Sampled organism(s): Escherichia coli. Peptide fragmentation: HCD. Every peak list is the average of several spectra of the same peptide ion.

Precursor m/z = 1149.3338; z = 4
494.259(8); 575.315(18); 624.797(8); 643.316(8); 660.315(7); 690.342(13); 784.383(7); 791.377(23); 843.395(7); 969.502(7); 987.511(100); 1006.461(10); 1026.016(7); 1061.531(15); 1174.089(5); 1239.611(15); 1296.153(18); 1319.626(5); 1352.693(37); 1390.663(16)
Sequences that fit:
* RQVSGDEAYLEAAPLAELHAPAGMILPVTSGDYAIPVTN[Deamidated]GSGAVGK | 0.90
PTMs: deamidation on N39; Formula: C202H321N53O67S; Share of listed intensity explained: 91%; Source protein: Outer membrane protein assembly factor BamC (bamC, P0A903); Organism: Escherichia coli; Order taken from the database: R1-D6, E7-A8, L10-E11, P14-H19, P21-G23, P27-I35, P36-T38, G40-K46
Identified fragments:
575.32	y7
690.34	y8
987.51	y11
494.26	y11²⁺
643.32	b6
843.40	b8
1006.46	b9
624.80	b11²⁺
1319.63	b12
660.32	b12²⁺
1390.66	b13
1026.02	b19²⁺
1061.53	b20²⁺
1174.09	b23²⁺
1239.61	b24²⁺
1296.15	b25²⁺
1352.69	b26²⁺
969.50	y11-H2O